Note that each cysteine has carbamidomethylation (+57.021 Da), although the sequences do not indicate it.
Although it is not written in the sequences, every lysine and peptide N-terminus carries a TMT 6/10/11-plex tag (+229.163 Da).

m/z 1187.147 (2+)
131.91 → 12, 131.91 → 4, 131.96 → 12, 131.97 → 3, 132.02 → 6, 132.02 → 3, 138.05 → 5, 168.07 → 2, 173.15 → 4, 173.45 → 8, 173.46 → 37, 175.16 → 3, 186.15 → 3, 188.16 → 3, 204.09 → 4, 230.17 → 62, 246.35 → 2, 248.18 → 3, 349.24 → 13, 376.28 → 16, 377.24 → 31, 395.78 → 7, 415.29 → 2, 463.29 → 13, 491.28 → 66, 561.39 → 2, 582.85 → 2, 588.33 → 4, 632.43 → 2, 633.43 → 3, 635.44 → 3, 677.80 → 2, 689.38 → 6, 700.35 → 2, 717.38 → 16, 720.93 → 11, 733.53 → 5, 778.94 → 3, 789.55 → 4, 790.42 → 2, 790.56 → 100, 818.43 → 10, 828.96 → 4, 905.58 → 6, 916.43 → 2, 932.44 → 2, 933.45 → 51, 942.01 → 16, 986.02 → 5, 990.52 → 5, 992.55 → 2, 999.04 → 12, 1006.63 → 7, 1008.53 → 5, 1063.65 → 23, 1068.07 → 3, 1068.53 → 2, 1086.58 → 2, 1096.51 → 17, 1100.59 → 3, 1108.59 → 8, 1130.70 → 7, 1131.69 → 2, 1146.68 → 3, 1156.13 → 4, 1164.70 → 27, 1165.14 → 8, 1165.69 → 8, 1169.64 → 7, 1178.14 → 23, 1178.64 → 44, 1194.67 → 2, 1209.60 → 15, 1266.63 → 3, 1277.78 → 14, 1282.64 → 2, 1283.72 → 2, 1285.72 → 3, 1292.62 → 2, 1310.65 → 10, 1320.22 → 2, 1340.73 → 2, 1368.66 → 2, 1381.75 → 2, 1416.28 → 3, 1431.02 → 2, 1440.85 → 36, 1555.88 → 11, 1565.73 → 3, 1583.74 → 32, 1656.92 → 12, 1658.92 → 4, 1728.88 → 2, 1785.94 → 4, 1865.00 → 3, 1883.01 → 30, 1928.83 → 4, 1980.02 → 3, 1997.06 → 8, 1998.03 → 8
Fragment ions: intact tag (230.17), a(1) (349.24), y(1) (376.28), b(1) (377.24), GK internal (415.29), a(2) (463.29), b(2) (491.28), y(7)^2 (582.85), b(3) (588.33), a(4) (689.38), b(4)-NH3 (700.35), b(4) (717.38), y(9)^2 (720.93), y(2) (733.53), a(5) (790.42), y(3) (790.56), b(5) (818.43), y(11)^2 (828.96), y(4) (905.58), b(6)-NH3 (916.43), b(6) (933.45), y(13)^2 (942.01), y(14)^2 (999.04), y(5) (1006.63), y(6) (1063.65), b(7) (1096.51), y(7) (1164.70), precursor-H2O^2 (1178.14), precursor-NH3^2 (1178.64), b(8) (1209.60), y(8) (1277.78), a(9) (1282.64), b(9) (1310.65), y(9) (1440.85), y(10) (1555.88), b(12)-H2O (1565.73), b(12) (1583.74), y(11) (1656.92), y(13)-H2O (1865.00), y(13) (1883.01), b(14)-H2O (1980.02), y(14) (1997.06), b(14) (1998.03)
Call: FNPETDYLTGTDGKK 0.99
Mods: only the fixed ones | Monoisotopic mass: 2372.2832 Da | Bonds covered: 14 of 14 | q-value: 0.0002 | Protein's organism: Homo sapiens | Measured neutral mass: 2372.279 Da

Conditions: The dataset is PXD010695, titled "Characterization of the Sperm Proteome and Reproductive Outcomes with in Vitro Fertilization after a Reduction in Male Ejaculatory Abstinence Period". The biological source of the sample is Homo sapiens. Sample details: material: sperm from semen; clinical group: normal. Digestion enzyme: trypsin. Mass spectrometer Orbitrap Fusion, fragmentation HCD.